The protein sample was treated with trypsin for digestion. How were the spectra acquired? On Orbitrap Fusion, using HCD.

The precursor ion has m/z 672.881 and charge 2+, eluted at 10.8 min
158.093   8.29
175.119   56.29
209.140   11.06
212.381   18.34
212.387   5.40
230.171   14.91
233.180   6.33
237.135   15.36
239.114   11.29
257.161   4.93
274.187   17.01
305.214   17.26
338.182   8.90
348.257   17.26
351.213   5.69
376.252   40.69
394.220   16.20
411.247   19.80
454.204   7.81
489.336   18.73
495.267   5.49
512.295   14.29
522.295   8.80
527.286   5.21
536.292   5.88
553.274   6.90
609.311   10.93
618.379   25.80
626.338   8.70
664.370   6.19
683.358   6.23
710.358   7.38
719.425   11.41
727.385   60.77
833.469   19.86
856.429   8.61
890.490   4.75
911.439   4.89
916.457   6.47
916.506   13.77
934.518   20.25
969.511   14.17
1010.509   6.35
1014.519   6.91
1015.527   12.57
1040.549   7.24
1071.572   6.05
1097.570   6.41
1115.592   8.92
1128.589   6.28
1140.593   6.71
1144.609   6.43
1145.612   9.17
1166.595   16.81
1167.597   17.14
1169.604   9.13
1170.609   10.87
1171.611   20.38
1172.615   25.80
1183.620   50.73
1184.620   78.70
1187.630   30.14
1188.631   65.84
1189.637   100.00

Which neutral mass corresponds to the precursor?
It is 1343.747 Da, since (m/z − 1.00728) × 2 gives that value.

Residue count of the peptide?
Length: 9 residues.

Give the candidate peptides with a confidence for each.
(tmtpro)-ALETNTHVR (prob. 99%)

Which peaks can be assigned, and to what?
y1 at 175.119, y2 at 274.187, y3 at 411.247, y4 at 512.295, y5 at 626.338, y6 at 727.385, y7 at 856.429, y8 at 969.511, b1 at 376.252, b2 at 489.336, b3 at 618.379, b4 at 719.425, b5 at 833.469, b6 at 934.518, b7 at 1071.572, b7²⁺ at 536.292, y1-NH3 at 158.093, y2-NH3 at 257.161, y3-NH3 at 394.220, y4-NH3 at 495.267, y5-NH3 at 609.311, y6-NH3 at 710.358, b6-H2O at 916.506, b7-H2O²⁺ at 527.286, a1 at 348.257, precursor-NH3²⁺ at 664.370, HV-CO internal at 209.140, HV internal at 237.135, TH internal at 239.114, THV internal at 338.182, TNTH internal at 454.204, whole tag at 305.214

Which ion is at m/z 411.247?
The signal at m/z 411.247 is annotated y3: the last 3 residues (HVR), charge 1+.

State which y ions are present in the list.
y1, y2, y3, y4, y5, y6, y7 and y8.